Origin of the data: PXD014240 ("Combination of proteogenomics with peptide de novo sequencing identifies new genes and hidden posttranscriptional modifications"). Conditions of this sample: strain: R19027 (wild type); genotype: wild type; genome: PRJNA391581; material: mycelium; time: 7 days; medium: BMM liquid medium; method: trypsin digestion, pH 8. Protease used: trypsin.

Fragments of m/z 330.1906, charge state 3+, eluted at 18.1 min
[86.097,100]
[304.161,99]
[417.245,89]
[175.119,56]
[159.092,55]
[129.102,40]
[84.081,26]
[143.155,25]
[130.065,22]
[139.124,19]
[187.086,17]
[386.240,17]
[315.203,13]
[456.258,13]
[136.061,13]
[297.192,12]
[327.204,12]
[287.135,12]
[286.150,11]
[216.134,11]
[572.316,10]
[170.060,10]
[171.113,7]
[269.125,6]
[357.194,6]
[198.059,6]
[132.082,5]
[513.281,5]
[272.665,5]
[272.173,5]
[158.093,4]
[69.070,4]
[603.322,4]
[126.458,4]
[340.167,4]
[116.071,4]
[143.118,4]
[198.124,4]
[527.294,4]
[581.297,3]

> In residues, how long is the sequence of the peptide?
8 residues.

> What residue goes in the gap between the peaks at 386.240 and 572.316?
Delta = 186.076; match: tryptophan (W) (residue mass 186.079).

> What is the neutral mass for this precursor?
987.550 Da, obtained as 3 × (m/z − 1.00728).

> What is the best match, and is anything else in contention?
SKVAWIER (98%)

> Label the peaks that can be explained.
84.081 -> imm K-NH3 | 86.097 -> imm L/I | 143.118 -> internal VA-CO | 158.093 -> y1-NH3 | 159.092 -> imm W | 171.113 -> internal VA | 175.119 -> y1 | 198.124 -> b2-H2O | 216.134 -> b2 | 286.150 -> y2-H2O | 287.135 -> y2-NH3 | 297.192 -> b3-H2O | 304.161 -> y2 | 315.203 -> b3 | 357.194 -> internal VAW | 386.240 -> b4 | 417.245 -> y3 | 572.316 -> b5 | 603.322 -> y4

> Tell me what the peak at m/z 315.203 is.
m/z: 315.203 | Ion: b3 | Description: the first 3 residues (SKV), charge 1+

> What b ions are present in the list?
b2, b3, b4 and b5.